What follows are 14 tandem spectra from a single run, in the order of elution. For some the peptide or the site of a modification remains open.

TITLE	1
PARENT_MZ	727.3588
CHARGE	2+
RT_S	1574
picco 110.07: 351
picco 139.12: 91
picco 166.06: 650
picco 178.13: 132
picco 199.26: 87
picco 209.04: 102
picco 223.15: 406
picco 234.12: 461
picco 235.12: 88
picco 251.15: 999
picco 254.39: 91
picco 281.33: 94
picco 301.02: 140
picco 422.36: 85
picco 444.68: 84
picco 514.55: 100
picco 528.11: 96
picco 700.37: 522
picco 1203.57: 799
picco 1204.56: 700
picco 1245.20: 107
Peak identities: [(251.15, "b2"), (1203.57, "y12"), (223.15, "a2"), (110.07, "H immonium")]
Top hit: HITMAHGSGGKAMR
Probability correct: 60%
Not ruled out: something unlisted 40%
Precursor neutral mass: 1452.703 Da

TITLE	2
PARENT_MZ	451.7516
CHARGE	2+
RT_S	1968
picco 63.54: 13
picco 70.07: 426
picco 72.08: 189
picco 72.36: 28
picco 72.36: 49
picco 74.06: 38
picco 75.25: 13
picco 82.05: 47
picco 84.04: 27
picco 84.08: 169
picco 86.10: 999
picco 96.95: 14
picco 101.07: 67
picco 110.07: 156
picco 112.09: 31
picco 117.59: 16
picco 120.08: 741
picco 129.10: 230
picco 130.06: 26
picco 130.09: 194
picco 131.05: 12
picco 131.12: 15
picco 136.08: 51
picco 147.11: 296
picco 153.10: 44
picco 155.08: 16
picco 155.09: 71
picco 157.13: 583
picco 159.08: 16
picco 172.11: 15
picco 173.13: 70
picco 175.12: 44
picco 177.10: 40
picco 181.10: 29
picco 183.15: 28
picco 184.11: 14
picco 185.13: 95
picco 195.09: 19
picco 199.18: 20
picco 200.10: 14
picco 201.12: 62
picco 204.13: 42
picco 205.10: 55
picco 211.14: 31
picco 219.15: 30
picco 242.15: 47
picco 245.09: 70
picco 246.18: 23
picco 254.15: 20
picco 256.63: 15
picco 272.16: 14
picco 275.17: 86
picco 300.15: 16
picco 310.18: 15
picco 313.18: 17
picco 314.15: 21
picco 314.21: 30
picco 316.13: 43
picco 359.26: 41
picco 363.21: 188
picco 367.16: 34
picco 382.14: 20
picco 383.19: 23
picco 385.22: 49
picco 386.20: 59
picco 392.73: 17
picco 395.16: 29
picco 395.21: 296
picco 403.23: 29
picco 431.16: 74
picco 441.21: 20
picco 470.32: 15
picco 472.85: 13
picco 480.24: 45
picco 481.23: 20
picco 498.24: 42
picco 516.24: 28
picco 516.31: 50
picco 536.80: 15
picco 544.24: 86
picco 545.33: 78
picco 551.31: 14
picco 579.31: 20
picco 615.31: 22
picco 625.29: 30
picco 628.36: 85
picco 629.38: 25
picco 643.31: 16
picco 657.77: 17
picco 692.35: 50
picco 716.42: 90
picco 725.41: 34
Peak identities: [(86.10, "L/I immonium"), (70.07, "P immonium"), (147.11, "y1"), (395.21, "y7(2+)"), (129.10, "y1-18"), (130.09, "y1-17"), (72.08, "V immonium"), (363.21, "y7-64(2+)"), (84.08, "K-17 immonium"), (544.24, "b5"), (628.36, "y6-64"), (545.33, "y5"), (431.16, "PM[+15.9949]AD internal"), (386.20, "y7-18(2+)"), (692.35, "y6"), (316.13, "PM[+15.9949]A internal"), (359.26, "y3"), (211.14, "b2"), (183.15, "a2"), (246.18, "y2"), (300.15, "ADL internal"), (643.31, "PM[+15.9949]ADLV internal")]
Top hit: LPM[+15.9949]ADLVK
Probability correct: 99%
PTMs: oxidation on M3
Theoretical neutral mass: 901.4943 Da
Precursor neutral mass: 901.489 Da
Residues whose order the peaks leave open: A4-D5

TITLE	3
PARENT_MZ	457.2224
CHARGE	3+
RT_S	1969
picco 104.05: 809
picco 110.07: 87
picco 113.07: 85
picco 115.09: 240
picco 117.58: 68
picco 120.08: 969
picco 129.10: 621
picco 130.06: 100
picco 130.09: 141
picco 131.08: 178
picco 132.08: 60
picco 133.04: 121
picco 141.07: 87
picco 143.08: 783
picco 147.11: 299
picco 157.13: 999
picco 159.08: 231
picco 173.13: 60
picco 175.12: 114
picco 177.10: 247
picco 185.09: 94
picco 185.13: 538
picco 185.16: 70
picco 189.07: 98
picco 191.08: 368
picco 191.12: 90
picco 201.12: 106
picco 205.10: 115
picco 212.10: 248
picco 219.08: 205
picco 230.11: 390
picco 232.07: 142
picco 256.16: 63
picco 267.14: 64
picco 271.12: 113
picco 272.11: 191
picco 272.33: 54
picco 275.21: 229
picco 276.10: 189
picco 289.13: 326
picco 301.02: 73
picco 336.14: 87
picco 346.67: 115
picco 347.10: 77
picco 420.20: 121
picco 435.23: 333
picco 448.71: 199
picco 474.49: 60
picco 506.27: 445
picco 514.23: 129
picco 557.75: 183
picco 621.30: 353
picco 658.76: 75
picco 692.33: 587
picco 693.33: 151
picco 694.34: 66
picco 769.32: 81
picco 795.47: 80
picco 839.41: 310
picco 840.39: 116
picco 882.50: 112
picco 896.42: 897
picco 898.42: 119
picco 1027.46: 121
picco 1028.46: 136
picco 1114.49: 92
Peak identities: [(157.13, "a2"), (120.08, "F immonium"), (896.42, "y8"), (104.05, "M immonium"), (143.08, "AA internal"), (129.10, "y1-18"), (692.33, "y6"), (185.13, "b2"), (506.27, "y4"), (230.11, "AAS internal"), (191.08, "SM-28 internal"), (621.30, "y5"), (435.23, "y3"), (289.13, "C[+57.0215]K internal"), (839.41, "y7"), (147.11, "y1"), (212.10, "AAS-18 internal"), (177.10, "GF-28 internal"), (115.09, "AA-28 internal"), (159.08, "AS internal"), (275.21, "y2"), (219.08, "SM internal"), (448.71, "y8(2+)"), (276.10, "SMG internal"), (557.75, "y10(2+)"), (131.08, "AS-28 internal"), (232.07, "AC[+57.0215] internal"), (130.09, "y1-17"), (1028.46, "y9 isotope"), (514.23, "y9(2+)"), (133.04, "C(cam) immonium"), (420.20, "y7(2+)"), (1027.46, "y9"), (346.67, "y6(2+)"), (205.10, "GF internal"), (189.07, "MG internal"), (1114.49, "y10"), (141.07, "AS-18 internal"), (336.14, "MGF internal"), (347.10, "DAC[+57.0215] internal"), (256.16, "b3")]
Top hit: IAASMGFADAC[+57.0215]KK
Probability correct: 99%
PTMs: carbamidomethylation on C11
Theoretical neutral mass: 1368.6530 Da
Precursor neutral mass: 1368.645 Da
Residues whose order the peaks leave open: I1-A2

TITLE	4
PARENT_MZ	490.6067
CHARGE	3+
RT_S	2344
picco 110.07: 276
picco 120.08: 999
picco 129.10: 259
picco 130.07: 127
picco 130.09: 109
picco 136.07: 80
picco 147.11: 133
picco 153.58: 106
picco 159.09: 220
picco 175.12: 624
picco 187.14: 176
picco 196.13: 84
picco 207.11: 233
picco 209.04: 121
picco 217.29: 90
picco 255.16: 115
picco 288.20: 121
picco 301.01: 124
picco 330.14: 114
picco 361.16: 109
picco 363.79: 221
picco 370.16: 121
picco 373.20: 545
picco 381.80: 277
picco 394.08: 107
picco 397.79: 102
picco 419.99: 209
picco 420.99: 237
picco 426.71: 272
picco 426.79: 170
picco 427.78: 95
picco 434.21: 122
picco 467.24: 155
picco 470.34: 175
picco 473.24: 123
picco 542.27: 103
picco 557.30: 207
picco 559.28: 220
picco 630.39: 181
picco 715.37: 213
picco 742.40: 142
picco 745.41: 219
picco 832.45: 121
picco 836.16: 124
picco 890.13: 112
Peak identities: [(373.20, "y3"), (129.10, "y1-18"), (159.09, "W immonium"), (559.28, "y4"), (715.37, "y6"), (557.30, "b6"), (147.11, "y1"), (130.07, "y2-17(2+)"), (130.09, "y1-17")]
Top hit: KVSGGQVVGVWPEK
Probability correct: 90%
PTMs: none
Theoretical neutral mass: 1468.8038 Da
Precursor neutral mass: 1468.798 Da
Residues whose order the peaks leave open: K1-Q6, G9-V10, P12-E13

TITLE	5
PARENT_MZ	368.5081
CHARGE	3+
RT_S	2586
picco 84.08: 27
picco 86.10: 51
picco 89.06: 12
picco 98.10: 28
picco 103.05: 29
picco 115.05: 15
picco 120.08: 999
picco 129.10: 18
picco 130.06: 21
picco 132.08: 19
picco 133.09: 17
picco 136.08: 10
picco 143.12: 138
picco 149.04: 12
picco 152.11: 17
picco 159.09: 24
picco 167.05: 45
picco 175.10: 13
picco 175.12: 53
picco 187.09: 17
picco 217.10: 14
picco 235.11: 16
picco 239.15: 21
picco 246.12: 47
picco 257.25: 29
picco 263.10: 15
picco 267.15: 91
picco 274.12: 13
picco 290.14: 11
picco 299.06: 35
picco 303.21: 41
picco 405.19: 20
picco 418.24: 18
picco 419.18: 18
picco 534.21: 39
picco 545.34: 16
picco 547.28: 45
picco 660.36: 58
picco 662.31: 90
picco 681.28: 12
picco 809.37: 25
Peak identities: [(120.08, "F immonium"), (267.15, "a2"), (662.31, "y5"), (547.28, "y4"), (303.21, "y2"), (84.08, "K-17 immonium"), (809.37, "y6"), (405.19, "y6(2+)"), (129.10, "y1-18"), (418.24, "y3"), (152.11, "y2(2+)"), (235.11, "FD-28 internal"), (263.10, "FD internal")]
Top hit: FFFDEDRK
Probability correct: 99%
PTMs: none
Theoretical neutral mass: 1102.5084 Da
Precursor neutral mass: 1102.502 Da
Residues whose order the peaks leave open: R7-K8

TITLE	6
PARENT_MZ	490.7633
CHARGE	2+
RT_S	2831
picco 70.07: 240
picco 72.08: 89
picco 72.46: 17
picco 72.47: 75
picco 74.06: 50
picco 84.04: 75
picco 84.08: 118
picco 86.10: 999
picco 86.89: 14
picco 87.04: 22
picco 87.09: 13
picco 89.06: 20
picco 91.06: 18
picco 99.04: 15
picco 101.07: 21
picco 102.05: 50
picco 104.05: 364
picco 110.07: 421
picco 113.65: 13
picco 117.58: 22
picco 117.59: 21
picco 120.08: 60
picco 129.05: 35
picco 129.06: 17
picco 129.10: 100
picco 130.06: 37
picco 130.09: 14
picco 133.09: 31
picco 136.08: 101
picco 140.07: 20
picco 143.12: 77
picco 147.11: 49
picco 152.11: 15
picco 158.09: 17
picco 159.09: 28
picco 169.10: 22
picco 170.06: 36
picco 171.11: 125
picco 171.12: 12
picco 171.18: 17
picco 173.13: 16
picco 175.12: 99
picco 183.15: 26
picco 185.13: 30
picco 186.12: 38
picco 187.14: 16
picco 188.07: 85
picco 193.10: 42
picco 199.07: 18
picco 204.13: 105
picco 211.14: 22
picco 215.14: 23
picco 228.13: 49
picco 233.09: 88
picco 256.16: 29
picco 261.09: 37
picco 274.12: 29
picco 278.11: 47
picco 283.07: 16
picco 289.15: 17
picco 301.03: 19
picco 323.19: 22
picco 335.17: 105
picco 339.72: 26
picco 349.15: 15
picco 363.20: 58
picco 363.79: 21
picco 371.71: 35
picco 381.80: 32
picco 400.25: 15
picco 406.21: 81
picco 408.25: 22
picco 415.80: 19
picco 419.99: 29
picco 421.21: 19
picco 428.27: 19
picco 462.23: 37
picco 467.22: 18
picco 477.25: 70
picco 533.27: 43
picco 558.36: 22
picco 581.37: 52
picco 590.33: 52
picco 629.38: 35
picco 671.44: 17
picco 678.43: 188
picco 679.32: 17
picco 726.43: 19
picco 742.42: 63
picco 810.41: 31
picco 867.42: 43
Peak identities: [(86.10, "L/I immonium"), (104.05, "M immonium"), (171.11, "b2"), (84.08, "K-17 immonium"), (204.13, "y2"), (335.17, "y3"), (136.08, "Y immonium"), (129.10, "y1-18"), (406.21, "y4"), (143.12, "a2"), (477.25, "y5"), (590.33, "y6"), (228.13, "b3"), (147.11, "y1"), (278.11, "GGY internal"), (186.12, "y2-18"), (810.41, "y8"), (274.12, "AAM internal"), (256.16, "LAA internal"), (130.09, "y1-17")]
Top hit: LGGYLAAMGK
Probability correct: 99%
PTMs: none
Theoretical neutral mass: 979.5161 Da
Precursor neutral mass: 979.512 Da
Residues whose order the peaks leave open: L1-G2

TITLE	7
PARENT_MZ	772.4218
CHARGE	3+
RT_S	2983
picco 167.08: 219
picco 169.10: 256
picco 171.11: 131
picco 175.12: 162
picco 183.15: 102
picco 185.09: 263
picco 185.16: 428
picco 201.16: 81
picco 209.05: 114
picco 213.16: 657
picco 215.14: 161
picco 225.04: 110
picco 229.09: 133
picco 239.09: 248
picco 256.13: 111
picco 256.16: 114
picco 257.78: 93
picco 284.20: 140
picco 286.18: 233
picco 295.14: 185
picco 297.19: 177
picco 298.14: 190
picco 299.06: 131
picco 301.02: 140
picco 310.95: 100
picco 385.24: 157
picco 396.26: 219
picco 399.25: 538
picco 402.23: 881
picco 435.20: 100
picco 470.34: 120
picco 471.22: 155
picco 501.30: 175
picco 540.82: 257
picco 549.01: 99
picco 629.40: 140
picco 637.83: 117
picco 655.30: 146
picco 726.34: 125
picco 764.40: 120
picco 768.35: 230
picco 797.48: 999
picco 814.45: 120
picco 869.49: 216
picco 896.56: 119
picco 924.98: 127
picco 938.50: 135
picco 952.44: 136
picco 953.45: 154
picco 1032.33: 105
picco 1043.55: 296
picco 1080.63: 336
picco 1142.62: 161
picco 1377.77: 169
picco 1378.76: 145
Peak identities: [(797.48, "y8"), (402.23, "y4"), (213.16, "b2"), (399.25, "y8(2+)"), (185.16, "a2"), (1080.63, "y11"), (1043.55, "y23-17(2+)"), (185.09, "PS internal"), (540.82, "y11(2+)"), (169.10, "AP internal"), (396.26, "VPAK internal"), (167.08, "PS-18 internal"), (298.14, "PAE internal"), (297.19, "PAK internal"), (501.30, "y5"), (1377.77, "y14"), (471.22, "PGGTSA internal"), (284.20, "b3"), (629.40, "y6"), (938.50, "b11"), (171.11, "VA internal"), (896.56, "y9"), (256.13, "APS internal")]
Top hit: LVAPSPGGTSAPAEPSVPAKVPSAK
Probability correct: 90%
PTMs: none
Theoretical neutral mass: 2314.2533 Da
Precursor neutral mass: 2314.244 Da
Residues whose order the peaks leave open: L1-V2, P4-A11, P12-E14, P15-S16, P18-A19, P22-K25

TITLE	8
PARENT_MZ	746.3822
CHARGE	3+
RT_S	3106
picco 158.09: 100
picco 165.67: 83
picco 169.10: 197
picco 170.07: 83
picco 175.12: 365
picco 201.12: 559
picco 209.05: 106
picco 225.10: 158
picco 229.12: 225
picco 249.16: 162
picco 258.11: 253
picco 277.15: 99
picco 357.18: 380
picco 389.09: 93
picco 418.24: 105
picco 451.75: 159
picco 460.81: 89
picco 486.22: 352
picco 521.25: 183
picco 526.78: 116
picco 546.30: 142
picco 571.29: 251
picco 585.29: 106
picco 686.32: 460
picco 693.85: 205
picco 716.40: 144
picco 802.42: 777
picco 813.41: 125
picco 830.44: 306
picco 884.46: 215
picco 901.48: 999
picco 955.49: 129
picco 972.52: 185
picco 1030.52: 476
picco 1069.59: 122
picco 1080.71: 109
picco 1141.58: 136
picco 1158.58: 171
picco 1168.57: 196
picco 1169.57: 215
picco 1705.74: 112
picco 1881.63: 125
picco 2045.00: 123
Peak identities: [(901.48, "y9"), (175.12, "y1"), (830.44, "y8"), (884.46, "y9-17"), (1169.57, "b10 isotope"), (1168.57, "b10"), (972.52, "y10"), (249.16, "a2"), (716.40, "y7"), (546.30, "y5"), (955.49, "y10-17"), (813.41, "y8-17"), (2045.00, "b20-18"), (1069.59, "y11"), (526.78, "y11-17(2+)"), (418.24, "y4"), (158.09, "y1-17"), (277.15, "b2")]
Top hit: YILNHQVDANPAANGLQTAAR
Probability correct: 90%
PTMs: none
Theoretical neutral mass: 2236.1349 Da
Precursor neutral mass: 2236.125 Da
Residues whose order the peaks leave open: Y1-I2, L3-N10, G15-L16, T18-A20

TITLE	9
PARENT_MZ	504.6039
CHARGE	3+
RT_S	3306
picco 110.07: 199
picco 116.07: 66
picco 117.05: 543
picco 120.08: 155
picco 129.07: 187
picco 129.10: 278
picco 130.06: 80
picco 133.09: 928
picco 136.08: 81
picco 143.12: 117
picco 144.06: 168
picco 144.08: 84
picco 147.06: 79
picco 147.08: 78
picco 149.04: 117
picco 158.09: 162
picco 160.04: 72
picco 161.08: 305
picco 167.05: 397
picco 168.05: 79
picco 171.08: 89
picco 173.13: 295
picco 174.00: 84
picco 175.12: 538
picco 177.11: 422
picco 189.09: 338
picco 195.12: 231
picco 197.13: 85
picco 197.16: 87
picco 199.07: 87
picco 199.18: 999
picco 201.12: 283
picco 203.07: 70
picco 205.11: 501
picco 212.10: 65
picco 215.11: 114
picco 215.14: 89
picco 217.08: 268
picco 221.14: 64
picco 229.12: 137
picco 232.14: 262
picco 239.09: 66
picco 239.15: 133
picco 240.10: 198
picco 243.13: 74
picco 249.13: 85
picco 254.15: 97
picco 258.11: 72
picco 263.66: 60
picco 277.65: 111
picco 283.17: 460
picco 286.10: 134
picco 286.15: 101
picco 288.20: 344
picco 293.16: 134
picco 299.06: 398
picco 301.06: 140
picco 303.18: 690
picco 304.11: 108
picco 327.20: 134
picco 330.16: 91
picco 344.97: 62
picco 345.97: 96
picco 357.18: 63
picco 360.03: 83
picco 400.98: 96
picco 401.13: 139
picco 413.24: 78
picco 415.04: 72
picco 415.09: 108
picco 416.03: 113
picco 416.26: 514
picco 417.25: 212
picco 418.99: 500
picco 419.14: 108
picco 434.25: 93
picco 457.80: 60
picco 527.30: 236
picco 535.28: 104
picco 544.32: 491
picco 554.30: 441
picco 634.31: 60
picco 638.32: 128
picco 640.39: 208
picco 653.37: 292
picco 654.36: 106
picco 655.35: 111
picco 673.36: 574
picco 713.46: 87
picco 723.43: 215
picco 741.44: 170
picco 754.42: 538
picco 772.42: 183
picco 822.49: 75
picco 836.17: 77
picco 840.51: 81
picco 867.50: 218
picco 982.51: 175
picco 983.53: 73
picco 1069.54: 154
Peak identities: [(199.18, "a2"), (175.12, "y1"), (754.42, "y6"), (554.30, "y4"), (288.20, "y2"), (653.37, "y5"), (867.50, "y7"), (417.25, "y3"), (110.07, "H immonium"), (982.51, "y8"), (158.09, "y1-17"), (1069.54, "y9"), (286.10, "DTS-18 internal"), (277.65, "y4(2+)"), (304.11, "DTS internal"), (419.14, "DTSD internal"), (535.28, "y9(2+)"), (434.25, "y7(2+)"), (330.16, "IDT internal"), (634.31, "y11-18(2+)")]
Top hit: IIDTSDLTVHELR
Probability correct: 99%
PTMs: none
Theoretical neutral mass: 1510.7991 Da
Precursor neutral mass: 1510.790 Da
Residues whose order the peaks leave open: I1-T4
Probably mixed in: KVLEGITVEQLAGR/3 at m/z 504.96, with y2 232.14, y3 303.18, y4 416.26, y5 544.32, y6 673.36, b8 840.51

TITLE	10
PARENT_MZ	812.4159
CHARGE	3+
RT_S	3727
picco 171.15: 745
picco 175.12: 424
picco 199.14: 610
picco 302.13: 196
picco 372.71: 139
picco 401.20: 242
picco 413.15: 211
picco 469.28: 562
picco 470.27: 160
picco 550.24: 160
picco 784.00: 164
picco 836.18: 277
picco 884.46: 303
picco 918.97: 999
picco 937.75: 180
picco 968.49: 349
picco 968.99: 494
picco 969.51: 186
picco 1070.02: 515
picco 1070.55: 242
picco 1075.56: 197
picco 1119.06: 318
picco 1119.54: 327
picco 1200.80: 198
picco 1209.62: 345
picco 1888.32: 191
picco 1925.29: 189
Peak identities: [(918.97, "y17(2+)"), (171.15, "a2"), (199.14, "b2"), (968.99, "y18(2+) isotope"), (175.12, "y1"), (968.49, "y18(2+)"), (1209.62, "y11"), (1119.06, "y21(2+)"), (884.46, "y8"), (401.20, "VVSD internal"), (302.13, "VSD internal")]
Top hit: VVVSDVPGTTRDPIDSLVTHGDR
Probability correct: 90%
PTMs: none
Theoretical neutral mass: 2434.2452 Da
Precursor neutral mass: 2434.226 Da
Residues whose order the peaks leave open: V3-D5, P7-D12, P13-D15, S16-D22

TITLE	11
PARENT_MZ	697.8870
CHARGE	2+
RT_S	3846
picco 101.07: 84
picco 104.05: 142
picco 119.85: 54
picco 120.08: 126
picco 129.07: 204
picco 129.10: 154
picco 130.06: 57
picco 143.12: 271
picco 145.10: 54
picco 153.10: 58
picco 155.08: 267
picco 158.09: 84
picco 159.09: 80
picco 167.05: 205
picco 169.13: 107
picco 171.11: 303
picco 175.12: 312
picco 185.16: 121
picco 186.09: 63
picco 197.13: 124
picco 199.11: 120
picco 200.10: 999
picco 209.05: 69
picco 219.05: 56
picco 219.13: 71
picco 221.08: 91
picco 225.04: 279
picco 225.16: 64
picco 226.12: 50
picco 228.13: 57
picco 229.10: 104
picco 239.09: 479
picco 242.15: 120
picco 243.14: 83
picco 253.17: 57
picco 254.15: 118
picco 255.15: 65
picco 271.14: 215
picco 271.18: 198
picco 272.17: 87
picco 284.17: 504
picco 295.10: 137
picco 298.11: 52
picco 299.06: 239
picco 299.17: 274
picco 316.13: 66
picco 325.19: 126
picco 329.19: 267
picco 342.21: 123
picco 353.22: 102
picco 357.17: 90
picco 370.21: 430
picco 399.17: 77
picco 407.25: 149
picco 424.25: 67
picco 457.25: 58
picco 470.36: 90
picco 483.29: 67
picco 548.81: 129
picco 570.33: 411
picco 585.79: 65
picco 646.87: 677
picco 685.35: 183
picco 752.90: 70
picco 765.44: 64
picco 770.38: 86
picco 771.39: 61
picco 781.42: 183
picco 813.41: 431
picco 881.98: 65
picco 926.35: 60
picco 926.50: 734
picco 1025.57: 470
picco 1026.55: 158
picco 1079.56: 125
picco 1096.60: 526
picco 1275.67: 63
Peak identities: [(200.10, "b3"), (926.50, "y8"), (1096.60, "y10"), (1025.57, "y9"), (813.41, "y7"), (370.21, "b5"), (570.33, "y5"), (175.12, "y1"), (171.11, "AV internal"), (299.17, "b4"), (143.12, "AV-28 internal"), (329.19, "y3"), (155.08, "GP internal"), (129.07, "b2"), (271.18, "a4"), (685.35, "y6"), (548.81, "y10(2+)"), (342.21, "a5"), (242.15, "LQ internal"), (357.17, "LQD internal"), (272.17, "y2"), (158.09, "y1-17"), (101.07, "a2"), (255.15, "y2-17"), (186.09, "QG internal"), (457.25, "y4")]
Top hit: GAAVAVLQDLQGPR
Probability correct: 99%
PTMs: none
Theoretical neutral mass: 1393.7678 Da
Precursor neutral mass: 1393.759 Da
Residues whose order the peaks leave open: G1-A2

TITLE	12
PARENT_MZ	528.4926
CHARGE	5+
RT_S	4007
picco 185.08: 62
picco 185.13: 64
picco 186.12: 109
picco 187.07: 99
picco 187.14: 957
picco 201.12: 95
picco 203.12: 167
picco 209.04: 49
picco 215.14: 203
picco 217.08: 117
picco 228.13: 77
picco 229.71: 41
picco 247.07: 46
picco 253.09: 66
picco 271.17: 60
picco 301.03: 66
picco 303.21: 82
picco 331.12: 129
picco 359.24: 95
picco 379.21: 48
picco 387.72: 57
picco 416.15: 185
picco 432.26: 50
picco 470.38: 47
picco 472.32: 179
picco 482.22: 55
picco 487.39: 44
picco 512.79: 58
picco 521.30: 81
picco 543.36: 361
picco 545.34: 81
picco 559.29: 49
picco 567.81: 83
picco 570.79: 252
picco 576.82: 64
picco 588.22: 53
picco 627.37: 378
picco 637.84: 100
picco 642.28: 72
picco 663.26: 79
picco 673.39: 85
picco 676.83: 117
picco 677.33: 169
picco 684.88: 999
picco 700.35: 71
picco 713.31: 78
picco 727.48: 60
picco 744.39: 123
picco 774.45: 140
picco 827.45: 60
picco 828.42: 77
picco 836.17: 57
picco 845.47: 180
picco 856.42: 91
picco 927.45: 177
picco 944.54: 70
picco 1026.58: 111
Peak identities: [(215.14, "a2"), (845.47, "y7"), (774.45, "y6"), (637.84, "y11(2+)"), (673.39, "y5"), (567.81, "b10-18(2+)"), (303.21, "y2"), (545.34, "y4"), (944.54, "y8"), (576.82, "b10(2+)"), (512.79, "b9(2+)"), (387.72, "y6(2+)"), (432.26, "y3"), (379.21, "y6-17(2+)")]
Top hit: EIKKPELDAQLVSENVATQLEKR
Probability correct: 90%
PTMs: none
Theoretical neutral mass: 2637.4337 Da
Precursor neutral mass: 2637.427 Da
Residues whose order the peaks leave open: E1-A9, L11-V12, S13-N15, K22-R23

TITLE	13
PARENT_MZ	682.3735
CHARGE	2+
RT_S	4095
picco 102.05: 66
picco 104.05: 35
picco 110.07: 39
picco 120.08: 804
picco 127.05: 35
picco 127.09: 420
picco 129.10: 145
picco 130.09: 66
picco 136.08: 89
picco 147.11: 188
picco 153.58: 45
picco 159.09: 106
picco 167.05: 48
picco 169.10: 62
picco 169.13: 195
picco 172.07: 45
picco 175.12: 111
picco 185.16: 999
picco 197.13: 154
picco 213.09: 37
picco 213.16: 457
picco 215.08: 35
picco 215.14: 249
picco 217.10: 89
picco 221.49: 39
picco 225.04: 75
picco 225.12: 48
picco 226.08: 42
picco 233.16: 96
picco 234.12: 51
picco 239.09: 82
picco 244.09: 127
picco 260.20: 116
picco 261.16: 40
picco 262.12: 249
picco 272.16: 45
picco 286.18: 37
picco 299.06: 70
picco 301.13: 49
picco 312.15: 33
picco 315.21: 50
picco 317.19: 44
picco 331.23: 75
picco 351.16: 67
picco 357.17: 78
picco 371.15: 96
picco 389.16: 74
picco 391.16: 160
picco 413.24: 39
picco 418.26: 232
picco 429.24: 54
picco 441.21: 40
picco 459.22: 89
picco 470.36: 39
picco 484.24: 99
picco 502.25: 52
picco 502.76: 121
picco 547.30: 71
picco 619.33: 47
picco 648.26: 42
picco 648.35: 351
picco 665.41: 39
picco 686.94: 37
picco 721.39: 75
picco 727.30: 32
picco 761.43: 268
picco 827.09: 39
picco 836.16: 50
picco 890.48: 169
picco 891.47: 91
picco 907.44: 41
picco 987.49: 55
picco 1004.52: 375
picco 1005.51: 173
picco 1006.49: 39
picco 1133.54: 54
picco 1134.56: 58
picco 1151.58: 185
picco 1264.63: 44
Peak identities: [(185.16, "a2"), (120.08, "F immonium"), (213.16, "b2"), (1004.52, "y9"), (648.35, "y6"), (761.43, "y7"), (215.14, "IT internal"), (262.12, "FN internal"), (418.26, "y4"), (147.11, "y1"), (1151.58, "y10"), (890.48, "y8"), (391.16, "FNE internal"), (197.13, "IT-18 internal"), (129.10, "y1-18"), (244.09, "NE internal"), (260.20, "y2"), (233.16, "LF-28 internal"), (357.17, "NEI internal"), (331.23, "y3"), (389.16, "TESA internal"), (547.30, "y5"), (102.05, "E immonium"), (130.09, "y1-17"), (1134.56, "y10-17"), (987.49, "y9-17"), (234.12, "FN-28 internal"), (272.16, "SAI internal"), (226.08, "NE-18 internal"), (261.16, "LF internal")]
Top hit: VLFNEITESAIK
Probability correct: 99%
PTMs: none
Theoretical neutral mass: 1362.7395 Da
Precursor neutral mass: 1362.732 Da
Residues whose order the peaks leave open: V1-L2

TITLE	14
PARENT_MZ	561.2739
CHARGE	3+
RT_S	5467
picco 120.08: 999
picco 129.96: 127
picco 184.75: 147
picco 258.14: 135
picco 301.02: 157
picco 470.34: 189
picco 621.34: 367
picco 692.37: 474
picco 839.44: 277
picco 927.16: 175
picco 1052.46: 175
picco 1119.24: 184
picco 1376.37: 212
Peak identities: [(120.08, "F immonium"), (692.37, "y6"), (621.34, "y5"), (839.44, "y7")]
Top hit: AGTGGDEAALFAGELFR
Probability correct: 60%
Not ruled out: something unlisted 40%
Precursor neutral mass: 1680.800 Da

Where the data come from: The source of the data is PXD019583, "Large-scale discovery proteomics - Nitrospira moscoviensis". Species sampled: Nitrospira moscoviensis. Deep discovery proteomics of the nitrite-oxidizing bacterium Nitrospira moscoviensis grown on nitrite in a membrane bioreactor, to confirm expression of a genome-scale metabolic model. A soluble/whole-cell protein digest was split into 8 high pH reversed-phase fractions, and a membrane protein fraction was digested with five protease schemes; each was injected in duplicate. The sample: run type: fraction series; strain: M-1; genome: NZ_CP011801.1; material: cells; medium: NOB mineral salts medium with nitrite; setting: membrane bioreactor, steady state; extract: soluble protein fraction, high pH reversed-phase fractionated; fraction: high pH fraction 5. Protein digestion was performed with trypsin. MS instrument: Q Exactive.